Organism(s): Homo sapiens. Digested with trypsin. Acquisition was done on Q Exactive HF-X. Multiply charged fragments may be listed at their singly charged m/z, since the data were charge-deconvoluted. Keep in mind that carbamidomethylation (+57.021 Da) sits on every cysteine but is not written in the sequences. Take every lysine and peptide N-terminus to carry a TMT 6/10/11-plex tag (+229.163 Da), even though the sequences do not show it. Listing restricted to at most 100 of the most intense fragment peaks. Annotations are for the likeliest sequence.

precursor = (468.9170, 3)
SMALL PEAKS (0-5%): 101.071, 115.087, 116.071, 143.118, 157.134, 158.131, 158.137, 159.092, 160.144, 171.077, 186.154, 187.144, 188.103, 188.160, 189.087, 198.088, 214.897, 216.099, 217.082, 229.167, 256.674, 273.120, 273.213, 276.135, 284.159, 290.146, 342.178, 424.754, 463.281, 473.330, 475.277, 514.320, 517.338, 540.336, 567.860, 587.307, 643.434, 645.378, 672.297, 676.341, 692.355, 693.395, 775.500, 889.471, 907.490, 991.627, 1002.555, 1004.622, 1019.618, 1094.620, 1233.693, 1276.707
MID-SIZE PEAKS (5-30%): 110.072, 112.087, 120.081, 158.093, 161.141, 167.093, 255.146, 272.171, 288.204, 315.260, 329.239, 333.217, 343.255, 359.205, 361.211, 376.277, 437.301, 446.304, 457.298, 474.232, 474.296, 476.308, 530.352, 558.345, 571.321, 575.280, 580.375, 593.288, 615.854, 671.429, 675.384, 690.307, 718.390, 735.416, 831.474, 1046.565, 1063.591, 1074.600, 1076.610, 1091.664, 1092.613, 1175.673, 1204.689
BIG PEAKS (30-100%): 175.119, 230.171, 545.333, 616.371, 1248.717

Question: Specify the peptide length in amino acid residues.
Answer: Residues: 11.

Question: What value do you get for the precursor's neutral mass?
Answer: From (m/z − 1.00728) × 3 we get 1403.729 Da.

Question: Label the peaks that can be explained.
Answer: y(1)+ 175.119, y(2)+ 272.171, y(3)+ 359.205, y(4)+ 474.232, y(5)+ 575.280, y(6)+ 690.307, b(1)+ 361.211, b(2)+ 474.296, b(3)+ 545.333, b(4)+ 616.371, y(1)-NH3+ 158.093, y(2)-NH3+ 255.146, y(3)-NH3+ 342.178, y(6)-H2O+ 672.297, a(1)+ 333.217, a(2)+ 446.304, a(3)+ 517.338, immonium R-NH3 112.087, cleaved tag 230.171

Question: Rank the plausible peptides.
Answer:
* MIAAVDTDSPR: very strong, 99%

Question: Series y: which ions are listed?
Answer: y1, y2, y3, y4, y5 and y6.

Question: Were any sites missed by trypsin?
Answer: None.

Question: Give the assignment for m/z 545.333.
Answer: Peak m/z 545.333 -> b(3)+: the first 3 residues (MIA), charge 1+.

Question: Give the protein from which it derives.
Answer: Apoptosis regulator BAX (BAX, Q07812), residues 79 to 89.